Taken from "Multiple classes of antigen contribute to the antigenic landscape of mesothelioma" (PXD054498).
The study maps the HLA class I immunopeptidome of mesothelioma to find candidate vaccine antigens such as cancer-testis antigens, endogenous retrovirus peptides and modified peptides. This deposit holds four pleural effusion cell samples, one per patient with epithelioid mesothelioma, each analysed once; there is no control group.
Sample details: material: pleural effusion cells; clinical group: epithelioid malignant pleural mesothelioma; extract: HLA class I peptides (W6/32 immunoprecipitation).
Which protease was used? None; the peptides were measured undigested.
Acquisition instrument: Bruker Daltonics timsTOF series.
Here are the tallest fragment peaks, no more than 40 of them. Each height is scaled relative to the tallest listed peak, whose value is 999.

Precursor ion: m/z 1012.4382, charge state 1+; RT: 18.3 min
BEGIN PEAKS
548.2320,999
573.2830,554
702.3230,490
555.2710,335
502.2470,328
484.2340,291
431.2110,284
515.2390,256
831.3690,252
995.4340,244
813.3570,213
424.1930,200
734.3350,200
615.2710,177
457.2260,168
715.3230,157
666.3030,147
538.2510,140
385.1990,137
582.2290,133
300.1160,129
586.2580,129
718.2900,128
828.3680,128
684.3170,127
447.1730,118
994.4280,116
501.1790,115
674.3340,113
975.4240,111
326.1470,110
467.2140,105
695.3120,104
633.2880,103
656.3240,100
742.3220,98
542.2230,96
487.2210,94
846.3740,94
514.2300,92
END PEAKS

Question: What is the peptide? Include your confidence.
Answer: STELAAEEY (high)

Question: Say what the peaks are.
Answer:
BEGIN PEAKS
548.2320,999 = n/a
573.2830,554 = b6
702.3230,490 = b7
555.2710,335 = b6-H2O
502.2470,328 = b5
484.2340,291 = b5-H2O
431.2110,284 = b4
515.2390,256 = n/a
831.3690,252 = b8
995.4340,244 = n/a
813.3570,213 = b8-H2O
424.1930,200 = n/a
734.3350,200 = n/a
615.2710,177 = n/a
457.2260,168 = n/a
715.3230,157 = n/a
666.3030,147 = n/a
538.2510,140 = n/a
385.1990,137 = internal ELAA
582.2290,133 = y5
300.1160,129 = n/a
586.2580,129 = n/a
718.2900,128 = n/a
828.3680,128 = n/a
684.3170,127 = b7-H2O
447.1730,118 = n/a
994.4280,116 = p-H2O
501.1790,115 = n/a
674.3340,113 = a7
975.4240,111 = n/a
326.1470,110 = n/a
467.2140,105 = n/a
695.3120,104 = y6
633.2880,103 = n/a
656.3240,100 = n/a
742.3220,98 = n/a
542.2230,96 = n/a
487.2210,94 = n/a
846.3740,94 = n/a
514.2300,92 = n/a
END PEAKS